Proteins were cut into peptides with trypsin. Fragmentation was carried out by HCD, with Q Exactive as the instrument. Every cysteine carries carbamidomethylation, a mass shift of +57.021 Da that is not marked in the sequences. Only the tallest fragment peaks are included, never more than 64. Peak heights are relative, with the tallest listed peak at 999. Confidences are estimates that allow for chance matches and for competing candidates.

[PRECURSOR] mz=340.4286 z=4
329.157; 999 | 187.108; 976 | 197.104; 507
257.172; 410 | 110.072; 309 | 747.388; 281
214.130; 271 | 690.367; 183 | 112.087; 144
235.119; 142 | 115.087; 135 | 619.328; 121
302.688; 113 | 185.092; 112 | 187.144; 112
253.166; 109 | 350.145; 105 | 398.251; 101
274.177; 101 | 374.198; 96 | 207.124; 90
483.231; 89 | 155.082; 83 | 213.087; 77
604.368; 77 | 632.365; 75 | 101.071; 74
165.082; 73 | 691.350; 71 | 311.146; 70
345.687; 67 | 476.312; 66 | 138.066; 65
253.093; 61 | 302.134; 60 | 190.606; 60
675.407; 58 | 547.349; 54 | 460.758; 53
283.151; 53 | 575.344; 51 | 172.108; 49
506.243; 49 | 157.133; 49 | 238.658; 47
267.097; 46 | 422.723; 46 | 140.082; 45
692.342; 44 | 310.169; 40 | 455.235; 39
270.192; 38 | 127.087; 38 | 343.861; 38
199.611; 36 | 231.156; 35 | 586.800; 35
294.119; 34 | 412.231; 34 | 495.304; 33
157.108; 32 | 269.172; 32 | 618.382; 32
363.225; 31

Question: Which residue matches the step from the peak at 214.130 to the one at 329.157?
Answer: Spacing 115.027 -> aspartate (D), residue mass 115.027.

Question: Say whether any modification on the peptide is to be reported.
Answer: No, none.

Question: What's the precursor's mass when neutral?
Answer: 1357.685 Da, the result of (m/z minus 1.00728) times 4.

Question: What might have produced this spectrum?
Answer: {"GRDPGALRPHDPA": "99%"}

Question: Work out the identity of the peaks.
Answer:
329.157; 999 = b3 | 187.108; 976 = y2 | 197.104; 507 = b2-NH3
257.172; 410 = ? | 110.072; 309 = immonium H | 747.388; 281 = ?
214.130; 271 = b2 | 690.367; 183 = ? | 112.087; 144 = immonium R-NH3
235.119; 142 = internal PH | 115.087; 135 = ? | 619.328; 121 = ?
302.688; 113 = ? | 185.092; 112 = internal DP-CO | 187.144; 112 = ?
253.166; 109 = ? | 350.145; 105 = internal PHD | 398.251; 101 = internal GALR
274.177; 101 = ? | 374.198; 96 = ? | 207.124; 90 = internal PH-CO
483.231; 89 = b5 | 155.082; 83 = internal PG | 213.087; 77 = internal DP
604.368; 77 = ? | 632.365; 75 = ? | 101.071; 74 = ?
165.082; 73 = b3^2+ | 691.350; 71 = ? | 311.146; 70 = b3-H2O
345.687; 67 = ? | 476.312; 66 = ? | 138.066; 65 = ?
253.093; 61 = internal HD | 302.134; 60 = y3 | 190.606; 60 = ?
675.407; 58 = ? | 547.349; 54 = ? | 460.758; 53 = b9^2+
283.151; 53 = ? | 575.344; 51 = ? | 172.108; 49 = ?
506.243; 49 = ? | 157.133; 49 = ? | 238.658; 47 = ?
267.097; 46 = ? | 422.723; 46 = ? | 140.082; 45 = ?
692.342; 44 = y6 | 310.169; 40 = ? | 455.235; 39 = a5
270.192; 38 = internal LR | 127.087; 38 = internal PG-CO | 343.861; 38 = ?
199.611; 36 = ? | 231.156; 35 = ? | 586.800; 35 = b11^2+
294.119; 34 = ? | 412.231; 34 = b8^2+ | 495.304; 33 = internal PGALR
157.108; 32 = ? | 269.172; 32 = ? | 618.382; 32 = ?
363.225; 31 = ?

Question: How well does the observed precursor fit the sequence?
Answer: Expected m/z 340.4286; deviation +0.1 ppm.

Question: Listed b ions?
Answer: b2, b3, b5, b8, b9 and b11.